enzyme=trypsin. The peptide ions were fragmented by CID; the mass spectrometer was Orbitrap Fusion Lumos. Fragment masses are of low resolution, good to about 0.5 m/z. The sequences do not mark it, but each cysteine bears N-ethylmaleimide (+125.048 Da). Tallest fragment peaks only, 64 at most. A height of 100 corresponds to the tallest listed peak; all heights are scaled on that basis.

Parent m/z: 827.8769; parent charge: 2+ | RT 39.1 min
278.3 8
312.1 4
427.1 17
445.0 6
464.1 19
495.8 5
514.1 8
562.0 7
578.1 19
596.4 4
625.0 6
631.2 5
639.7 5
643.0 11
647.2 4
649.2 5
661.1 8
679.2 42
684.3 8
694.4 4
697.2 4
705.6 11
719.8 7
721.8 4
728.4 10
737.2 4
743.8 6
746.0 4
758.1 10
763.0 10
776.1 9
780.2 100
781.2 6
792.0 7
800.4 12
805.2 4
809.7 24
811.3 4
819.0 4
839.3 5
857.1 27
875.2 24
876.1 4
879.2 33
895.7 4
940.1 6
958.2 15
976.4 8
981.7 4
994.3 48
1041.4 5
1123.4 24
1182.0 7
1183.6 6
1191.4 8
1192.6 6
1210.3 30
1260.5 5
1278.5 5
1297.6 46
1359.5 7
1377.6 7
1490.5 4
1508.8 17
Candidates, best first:
  EDISSEDVTTNSVMK, probability 0.99
Theoretical neutral mass: 1653.7403 Da
Precursor mass error: -0.7 ppm
Cleavages seen: 12 of 14
Fragment matches: 464.1 = y4; 578.1 = y5 +N; 679.2 = y6 +T; 780.2 = y7 +T; 879.2 = y8 +V; 994.3 = y9 +D; 1123.4 = y10 +E; 1210.3 = y11 +S; 1297.6 = y12 +S; 649.2 = y12^2; 705.6 = y13^2 +I; 445.0 = b4; 661.1 = b6 +SE; 776.1 = b7 +D; 875.2 = b8 +V; 1191.4 = b11 +TTN; 1278.5 = b12 +S; 1377.6 = b13 +V; 427.1 = b4-18; 514.1 = b5-18; 643.0 = b6-18; 758.1 = b7-18; 857.1 = b8-18; 958.2 = b9-18; 1359.5 = b13-18; 1490.5 = b14-18; 781.2 = y7 iso1; 876.1 = b8 iso1; 1192.6 = b11 iso1